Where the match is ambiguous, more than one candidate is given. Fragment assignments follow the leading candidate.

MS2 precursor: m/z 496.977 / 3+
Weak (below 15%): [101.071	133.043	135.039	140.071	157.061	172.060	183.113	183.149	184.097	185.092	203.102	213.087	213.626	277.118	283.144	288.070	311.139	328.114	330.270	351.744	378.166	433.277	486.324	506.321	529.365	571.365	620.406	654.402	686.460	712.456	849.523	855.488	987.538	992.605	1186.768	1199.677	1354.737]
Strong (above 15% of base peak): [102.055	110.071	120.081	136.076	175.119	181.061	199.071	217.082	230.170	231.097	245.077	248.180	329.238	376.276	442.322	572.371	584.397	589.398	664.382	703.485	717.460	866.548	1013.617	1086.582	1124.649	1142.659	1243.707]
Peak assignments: 376.276 [y1] | 664.382 [y4] | 584.397 [b3] | 712.456 [b4] | 101.071 [immonium Q] | 230.170 [intact tag]
Ranked matches:
1. [Acetyl]-ALK[TMT6plex]QISSNK[TMT6plex], probability 90%
Calculated monoisotopic mass: 1487.9077 Da
Explained intensity: 12%
Protein's organism: Homo sapiens
Stretches of unproven order: A1-K3, S6-N8

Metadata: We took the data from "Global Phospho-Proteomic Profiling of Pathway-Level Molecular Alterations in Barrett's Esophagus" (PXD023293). Sampled organism(s): Homo sapiens. Sample details: material: esophageal biopsy; multiplexed: Barrett's esophagus, paired adjacent normal and non-Barrett's control biopsies. Proteins were subjected to digestion with trypsin. The mass spectrometer was Q Exactive HF-X. Note that fragments of known charge are reported as if singly charged.